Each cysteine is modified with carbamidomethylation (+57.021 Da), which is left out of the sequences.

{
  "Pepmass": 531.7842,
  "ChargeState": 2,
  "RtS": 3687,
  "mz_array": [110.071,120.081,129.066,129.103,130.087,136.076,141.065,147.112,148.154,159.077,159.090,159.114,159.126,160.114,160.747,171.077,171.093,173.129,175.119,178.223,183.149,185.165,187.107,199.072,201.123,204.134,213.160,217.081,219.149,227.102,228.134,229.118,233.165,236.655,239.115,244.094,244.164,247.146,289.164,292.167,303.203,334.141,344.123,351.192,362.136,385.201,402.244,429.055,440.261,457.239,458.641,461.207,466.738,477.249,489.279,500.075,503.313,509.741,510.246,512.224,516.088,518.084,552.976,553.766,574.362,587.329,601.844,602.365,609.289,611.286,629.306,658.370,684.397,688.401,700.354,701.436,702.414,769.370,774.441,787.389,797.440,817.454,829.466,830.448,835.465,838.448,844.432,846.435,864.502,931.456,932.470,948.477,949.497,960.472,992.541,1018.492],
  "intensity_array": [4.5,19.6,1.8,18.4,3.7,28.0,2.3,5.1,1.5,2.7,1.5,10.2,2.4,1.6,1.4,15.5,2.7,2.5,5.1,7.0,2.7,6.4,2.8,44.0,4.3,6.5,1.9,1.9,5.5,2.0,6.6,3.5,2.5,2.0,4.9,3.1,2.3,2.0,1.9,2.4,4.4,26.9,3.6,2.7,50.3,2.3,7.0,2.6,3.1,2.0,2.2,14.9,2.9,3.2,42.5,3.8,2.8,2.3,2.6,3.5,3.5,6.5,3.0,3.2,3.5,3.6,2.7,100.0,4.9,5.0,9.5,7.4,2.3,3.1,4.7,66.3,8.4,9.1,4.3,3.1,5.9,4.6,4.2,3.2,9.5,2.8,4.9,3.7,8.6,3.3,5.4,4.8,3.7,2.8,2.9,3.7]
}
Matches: {"(+26)-DGYVLSLNR": "85%"}
Modifications: an acetaldehyde adduct on the N-terminus
Error: +3.1 ppm
Bonds covered: 7 of 8
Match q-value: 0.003
Precursor neutral mass: 1061.554 Da
Ion assignments: 602.37 y5, 701.44 y6, 362.14 b3, 199.07 b2, 489.28 y4, 136.08 imm. Y, 334.14 a3, 171.08 a2, 461.21 b4, 864.50 y7, 402.24 y3, 228.13 internal LN, 185.17 internal VL-28, 175.12 y1, 201.12 internal LS, 344.12 b3-18, 173.13 internal LS-28, 684.40 y6-17, 289.16 y2, 213.16 internal VL

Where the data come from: Digestion protease: trypsin. Tandem mass spectra were obtained on Orbitrap Fusion Lumos by means of HCD fragmentation.